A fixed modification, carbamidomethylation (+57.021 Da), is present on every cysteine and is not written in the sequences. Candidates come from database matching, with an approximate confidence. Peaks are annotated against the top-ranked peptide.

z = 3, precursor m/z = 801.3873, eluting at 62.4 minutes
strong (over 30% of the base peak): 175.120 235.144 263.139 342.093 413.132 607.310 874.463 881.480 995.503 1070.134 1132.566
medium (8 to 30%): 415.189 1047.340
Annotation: 175.12 is y1 +R, 995.50 is y9, 1132.57 is y10 +H, 342.09 is b3 +(pyro)-QDD, 413.13 is b4 +A
Peptide candidates:
  (pyro)-QDDAQQEFLVLHNQAVAHAER - 90%
Calculated mass: 2401.1411 Da
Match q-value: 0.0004

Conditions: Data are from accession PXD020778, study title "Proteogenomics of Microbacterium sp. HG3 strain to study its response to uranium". Sample species: Microbacterium sp. Conditions of this sample: strain: HG3. The peptides result from digestion with trypsin. Instrument of acquisition: Q Exactive HF.